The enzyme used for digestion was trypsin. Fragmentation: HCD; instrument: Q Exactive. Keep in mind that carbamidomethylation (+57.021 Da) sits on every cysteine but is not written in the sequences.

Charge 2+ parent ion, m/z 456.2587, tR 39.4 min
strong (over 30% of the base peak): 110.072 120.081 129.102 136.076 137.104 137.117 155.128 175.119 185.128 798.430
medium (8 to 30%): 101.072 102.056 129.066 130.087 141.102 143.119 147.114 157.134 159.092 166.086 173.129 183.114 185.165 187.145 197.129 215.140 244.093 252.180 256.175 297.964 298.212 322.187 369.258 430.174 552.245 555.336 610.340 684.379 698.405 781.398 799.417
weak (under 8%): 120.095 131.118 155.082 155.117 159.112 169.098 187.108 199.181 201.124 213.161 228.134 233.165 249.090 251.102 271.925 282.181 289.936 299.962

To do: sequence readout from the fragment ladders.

The neutral mass is 910.503 Da for the 2+ precursor at m/z 456.2587.

The y ladder begins at 19.018 (water plus a proton) and is read from the C-terminus:
y1 155.128: +136.110 = K(+8.01)
y2 256.175: +101.047 = T
y3 369.258: +113.083 = L/I
y4 555.336: +186.078 = W
y5 684.379: +129.043 = E
y6 798.430: +114.051 = N
MH+ - last y ion: 113.08 = L/I

Answer: the peptide is INEWLTK(+8), with calculated mass 910.500 Da. The mass differences alone cannot distinguish L from I.

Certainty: very high
Interpreted peaks: 102.056 is imm(E) | 137.117 is y1-H2O | 155.128 is y1 | 159.092 is imm(W) | 228.134 is b2 | 256.175 is y2 | 369.258 is y3 | 555.336 is y4 | 684.379 is y5 | 781.398 is y6-NH3 | 798.430 is y6